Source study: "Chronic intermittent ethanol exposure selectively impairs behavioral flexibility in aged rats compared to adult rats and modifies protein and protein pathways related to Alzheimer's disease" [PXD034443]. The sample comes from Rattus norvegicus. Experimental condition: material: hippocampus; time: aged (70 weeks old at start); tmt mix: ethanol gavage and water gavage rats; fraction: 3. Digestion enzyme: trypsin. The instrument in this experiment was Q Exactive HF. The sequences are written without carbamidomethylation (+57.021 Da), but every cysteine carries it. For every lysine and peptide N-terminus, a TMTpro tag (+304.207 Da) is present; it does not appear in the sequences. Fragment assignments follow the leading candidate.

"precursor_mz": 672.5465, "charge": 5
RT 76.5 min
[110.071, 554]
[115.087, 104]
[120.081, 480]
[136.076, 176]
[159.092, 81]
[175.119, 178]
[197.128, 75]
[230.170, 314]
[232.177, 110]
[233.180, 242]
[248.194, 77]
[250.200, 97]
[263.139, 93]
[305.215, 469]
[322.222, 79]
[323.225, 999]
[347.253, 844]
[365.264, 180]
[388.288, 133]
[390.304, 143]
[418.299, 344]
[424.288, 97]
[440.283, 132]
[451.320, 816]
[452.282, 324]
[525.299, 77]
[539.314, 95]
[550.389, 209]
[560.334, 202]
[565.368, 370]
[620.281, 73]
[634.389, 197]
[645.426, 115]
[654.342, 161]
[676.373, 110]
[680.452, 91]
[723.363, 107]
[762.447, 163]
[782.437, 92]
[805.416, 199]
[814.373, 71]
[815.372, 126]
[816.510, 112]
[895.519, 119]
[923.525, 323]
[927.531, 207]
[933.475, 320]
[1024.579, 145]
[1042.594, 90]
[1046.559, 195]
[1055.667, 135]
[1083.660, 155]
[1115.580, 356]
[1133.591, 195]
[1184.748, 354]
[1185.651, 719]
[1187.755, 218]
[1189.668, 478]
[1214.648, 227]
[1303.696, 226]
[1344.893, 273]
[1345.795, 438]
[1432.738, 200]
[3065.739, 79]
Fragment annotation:
- 451.320: y1
- 550.389: y2
- 923.525: y5
- 539.314: b2
- 676.373: b3
- 805.416: b4
- 933.475: b5
- 1046.559: b6
- 1133.591: b7
- 1303.696: b9
- 1432.738: b10
- 1115.580: b7-H2O
- 1214.648: b8-H2O
- 110.071: H immonium
- 120.081: F immonium
- 136.076: Y immonium
- 305.215: intact tag
Top hit: AYHEQLSVAEITNACFEPANQMVK (0.90)
Mods: only the fixed ones
Elemental formula: C135[13C]14H234N34[15N]4O45S2
Calculated monoisotopic mass: 3357.6983 Da
Error: -0.6 ppm
Stretches of unproven order: A1-Y2, V8-A9, I11-A19, N20-M22